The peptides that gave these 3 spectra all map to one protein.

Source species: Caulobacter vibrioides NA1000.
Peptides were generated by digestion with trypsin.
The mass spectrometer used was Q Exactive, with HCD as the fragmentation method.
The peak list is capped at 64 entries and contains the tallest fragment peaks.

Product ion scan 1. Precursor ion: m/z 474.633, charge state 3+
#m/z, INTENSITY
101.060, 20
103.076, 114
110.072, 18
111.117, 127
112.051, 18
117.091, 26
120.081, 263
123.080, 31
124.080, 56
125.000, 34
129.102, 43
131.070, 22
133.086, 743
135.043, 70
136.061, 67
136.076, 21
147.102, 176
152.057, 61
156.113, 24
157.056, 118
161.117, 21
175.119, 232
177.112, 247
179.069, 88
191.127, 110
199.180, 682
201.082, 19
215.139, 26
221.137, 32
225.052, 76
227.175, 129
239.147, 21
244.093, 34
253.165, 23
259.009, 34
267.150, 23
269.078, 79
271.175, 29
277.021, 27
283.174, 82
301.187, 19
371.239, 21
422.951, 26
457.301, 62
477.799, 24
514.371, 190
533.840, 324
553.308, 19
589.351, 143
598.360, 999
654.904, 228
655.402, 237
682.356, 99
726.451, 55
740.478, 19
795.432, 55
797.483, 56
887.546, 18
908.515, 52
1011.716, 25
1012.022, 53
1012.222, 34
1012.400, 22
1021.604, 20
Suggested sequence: LIELRAPDIIIR (confidence 99%)
Identified fragments: 598.360 (y10++) | 199.180 (a2) | 533.840 (y9++) | 655.402 (y11++ isotope) | 175.119 (y1) | 654.904 (y11++) | 514.371 (y4) | 589.351 (y10-H2O++) | 227.175 (b2) | 797.483 (y7) | 726.451 (y6) | 908.515 (b8) | 271.175 (y2-NH3) | 1021.604 (b9)

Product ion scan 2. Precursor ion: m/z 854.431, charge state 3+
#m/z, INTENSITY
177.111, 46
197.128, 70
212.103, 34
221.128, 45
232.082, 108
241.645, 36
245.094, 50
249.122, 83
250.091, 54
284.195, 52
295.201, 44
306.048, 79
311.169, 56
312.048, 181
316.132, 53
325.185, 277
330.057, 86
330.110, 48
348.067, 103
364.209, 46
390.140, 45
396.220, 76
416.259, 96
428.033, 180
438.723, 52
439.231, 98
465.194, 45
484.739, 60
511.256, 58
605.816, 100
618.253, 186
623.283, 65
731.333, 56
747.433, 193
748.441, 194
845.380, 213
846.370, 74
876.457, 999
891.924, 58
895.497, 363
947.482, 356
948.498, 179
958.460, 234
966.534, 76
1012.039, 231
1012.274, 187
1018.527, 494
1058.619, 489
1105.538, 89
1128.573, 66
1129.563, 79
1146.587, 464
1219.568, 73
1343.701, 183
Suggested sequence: M[Oxidation]NQEVLNIFNPVQAAPTFDQIR (confidence 99%)
Identified fragments: 876.457 (y7) | 1018.527 (y9) | 1146.587 (y10) | 947.482 (y8) | 325.185 (internal PVQ) | 958.460 (b8) | 845.380 (b7) | 618.253 (b5) | 439.231 (internal NPVQ) | 416.259 (y3) | 1105.538 (b9) | 249.122 (internal TF) | 1129.563 (y10-NH3) | 396.220 (internal PVQA) | 1219.568 (b10) | 197.128 (internal PV) | 1128.573 (y10-H2O) | 311.169 (internal NPV) | 731.333 (b6) | 438.723 (y7++) | 390.140 (b3) | 221.128 (internal TF-CO) | 212.103 (internal NP)

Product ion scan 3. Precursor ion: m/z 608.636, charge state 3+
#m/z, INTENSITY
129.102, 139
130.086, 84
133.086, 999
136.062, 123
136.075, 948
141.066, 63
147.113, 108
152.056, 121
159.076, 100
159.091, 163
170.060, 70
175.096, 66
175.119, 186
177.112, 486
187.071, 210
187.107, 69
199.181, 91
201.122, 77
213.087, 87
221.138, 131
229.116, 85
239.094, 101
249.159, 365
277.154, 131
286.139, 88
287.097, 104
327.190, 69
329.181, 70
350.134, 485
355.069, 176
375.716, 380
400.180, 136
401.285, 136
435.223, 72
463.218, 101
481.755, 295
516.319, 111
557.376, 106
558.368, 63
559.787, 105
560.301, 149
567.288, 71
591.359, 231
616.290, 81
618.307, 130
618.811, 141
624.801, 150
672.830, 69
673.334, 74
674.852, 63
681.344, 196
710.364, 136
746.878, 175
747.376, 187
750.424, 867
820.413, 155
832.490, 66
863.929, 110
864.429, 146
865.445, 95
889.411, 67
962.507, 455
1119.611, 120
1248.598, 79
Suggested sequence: GEYIIDGNPDPHDILR (confidence 99%)
Identified fragments: 136.075 (imm(Y)) | 750.424 (y6) | 350.134 (b3) | 962.507 (y8) | 375.716 (y6++) | 249.159 (internal YI-CO) | 481.755 (y8++) | 187.071 (b2) | 681.344 (y12++) | 175.119 (y1) | 624.801 (y11++) | 400.180 (internal IDGN) | 401.285 (y3) | 277.154 (internal YI) | 516.319 (y4) | 287.097 (internal DGN) | 463.218 (b4) | 159.076 (a2) | 865.445 (y7) | 286.139 (internal IDG) | 213.087 (internal PD) | 229.116 (internal ID) | 616.290 (y11-NH3++) | 1248.598 (y11) | 201.122 (internal ID-CO) | 673.334 (y12-NH3++ isotope) | 435.223 (a4) | 567.288 (y10++) | 327.190 (y5++) | 672.830 (y12-NH3++)

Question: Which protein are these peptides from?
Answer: DNA-directed RNA polymerase subunit beta' (rpoC, Q9AAU1).

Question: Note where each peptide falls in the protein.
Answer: MNQEVLNIFNPVQAAPTFDQIR (1-22), LIELRAPDIIIR (284-295), GEYIIDGNPDPHDILR (1203-1218).

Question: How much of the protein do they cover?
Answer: Coverage 4% (50/1396 residues).